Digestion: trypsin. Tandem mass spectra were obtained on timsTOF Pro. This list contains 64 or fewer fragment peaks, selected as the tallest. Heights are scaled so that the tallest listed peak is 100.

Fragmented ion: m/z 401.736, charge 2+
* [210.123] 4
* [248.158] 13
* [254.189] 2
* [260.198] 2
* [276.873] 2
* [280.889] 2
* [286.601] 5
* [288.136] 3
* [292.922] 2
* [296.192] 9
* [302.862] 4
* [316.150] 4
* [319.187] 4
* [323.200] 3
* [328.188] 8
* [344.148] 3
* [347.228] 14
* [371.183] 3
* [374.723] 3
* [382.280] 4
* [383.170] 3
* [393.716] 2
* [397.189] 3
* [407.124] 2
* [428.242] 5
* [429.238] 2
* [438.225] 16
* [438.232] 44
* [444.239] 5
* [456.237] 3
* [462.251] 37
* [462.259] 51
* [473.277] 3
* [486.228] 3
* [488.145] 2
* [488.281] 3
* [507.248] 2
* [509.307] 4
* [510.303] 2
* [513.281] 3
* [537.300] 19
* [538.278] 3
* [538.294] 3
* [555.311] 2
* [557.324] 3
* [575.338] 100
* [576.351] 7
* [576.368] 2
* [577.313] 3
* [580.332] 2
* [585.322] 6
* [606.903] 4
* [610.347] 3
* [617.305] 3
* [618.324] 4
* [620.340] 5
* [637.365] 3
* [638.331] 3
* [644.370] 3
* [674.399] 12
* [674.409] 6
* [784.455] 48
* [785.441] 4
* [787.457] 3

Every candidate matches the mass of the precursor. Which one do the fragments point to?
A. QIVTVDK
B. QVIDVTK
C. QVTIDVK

B - QVIDVTK. Number of matched b and y ions: 2 for A, 7 for B and 2 for C.

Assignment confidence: 0.99
Fragment assignments:
210.12 → b2-H2O
248.16 → y2
316.15 → int DVT
328.19 → int VID
347.23 → y3
438.23 → b4-H2O
444.24 → y4-H2O
456.24 → b4
462.26 → y4
537.30 → b5-H2O
538.29 → b5-NH3
555.31 → b5
557.32 → y5-H2O
575.34 → y5
674.41 → y6